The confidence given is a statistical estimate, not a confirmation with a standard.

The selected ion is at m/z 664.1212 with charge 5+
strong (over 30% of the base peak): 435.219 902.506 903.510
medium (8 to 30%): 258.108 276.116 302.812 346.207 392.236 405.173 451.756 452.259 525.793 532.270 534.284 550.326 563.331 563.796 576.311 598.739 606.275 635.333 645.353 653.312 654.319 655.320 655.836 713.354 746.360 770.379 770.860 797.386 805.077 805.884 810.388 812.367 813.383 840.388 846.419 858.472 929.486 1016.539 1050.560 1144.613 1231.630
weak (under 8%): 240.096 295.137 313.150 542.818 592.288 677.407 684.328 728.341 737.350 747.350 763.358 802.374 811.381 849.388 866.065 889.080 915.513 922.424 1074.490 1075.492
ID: SSGRVYYFNHITNASQWERPSGGSTVGGSSK - 90%
Modified residues: none; Precursor error: +1.2 ppm; Matched intensity: 27%; Protein: Peptidyl-prolyl cis-trans isomerase NIMA-interacting 1 (Pin1, Q9QUR7); Neutral mass: 3315.570 Da
Marked peaks:
435.219 → y5
534.284 → y6
606.275 → b10++
635.333 → y7
653.312 → y14++
654.319 → b11-NH3++
713.354 → b12++
737.350 → y15-H2O++
746.360 → y15++
770.379 → b13++
797.386 → b14-NH3++
805.884 → b14++
810.388 → y16++
813.383 → b7
840.388 → b15-H2O++
849.388 → b15++
1074.490 → b9
1075.492 → b9 iso1

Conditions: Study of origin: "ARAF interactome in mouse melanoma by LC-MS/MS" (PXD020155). Taxon: Mus musculus. Experimental condition: strain: NRAS-mutated mouse melanoma cells; material: cultured melanoma cells; medium: HAM F-12 with 10% fetal bovine serum; extract: anti-ARAF immunoprecipitation, on-bead tryptic digest. The proteins were cleaved with trypsin. The spectra come from Q Exactive HF-X, and fragmentation was by HCD.